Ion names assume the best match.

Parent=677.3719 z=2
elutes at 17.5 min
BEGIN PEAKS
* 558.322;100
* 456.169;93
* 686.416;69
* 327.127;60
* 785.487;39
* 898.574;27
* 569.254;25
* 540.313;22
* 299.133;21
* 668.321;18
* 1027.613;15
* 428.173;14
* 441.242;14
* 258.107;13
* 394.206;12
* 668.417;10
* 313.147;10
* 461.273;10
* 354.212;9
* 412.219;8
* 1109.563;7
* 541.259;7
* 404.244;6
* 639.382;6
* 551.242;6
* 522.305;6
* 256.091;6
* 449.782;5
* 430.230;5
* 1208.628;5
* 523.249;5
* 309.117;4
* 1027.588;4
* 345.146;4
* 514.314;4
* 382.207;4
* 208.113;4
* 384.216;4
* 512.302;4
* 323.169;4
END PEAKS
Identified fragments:
mz,ion
404.24,y4
461.27,y5 +G
558.32,y6 +P
686.42,y7 +K
785.49,y8 +V
898.57,y9 +L
449.78,y9++
1027.61,y10 +E
514.31,y10++
256.09,b3 +[Gln->pyro-Glu]-QSG
327.13,b4 +A
456.17,b5 +E
569.25,b6 +L
668.32,b7 +V
540.31,y6-H2O
668.42,y7-H2O
309.12,b4-H2O
551.24,b6-H2O
299.13,a4
428.17,a5
541.26,a6
258.11,internal GAE
313.15,internal PGAS
354.21,internal KPGA
412.22,internal PGASV
Peptide: [Gln->pyro-Glu]-QSGAELVKPGASVK [high, 99%]
Mods: cyclisation to pyroglutamate on the N-terminus
Theoretical neutral mass: 1352.7300 Da
Matched intensity: 88%
Backbone bonds with an ion: 8 of 13
Order not shown by the fragments: Q1-G3, A11-K14

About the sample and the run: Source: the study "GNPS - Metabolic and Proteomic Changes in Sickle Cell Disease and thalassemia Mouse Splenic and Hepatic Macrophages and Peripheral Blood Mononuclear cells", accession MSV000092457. Sampled organism(s): Mus musculus. Sample details: material: spleen macrophages; health: beta-thalassemia; genotype: Hbbth3/+ (heterozygous beta1/beta2 globin deletion). Proteins were cut into peptides with trypsin. Instrument for these spectra: timsTOF Pro 2.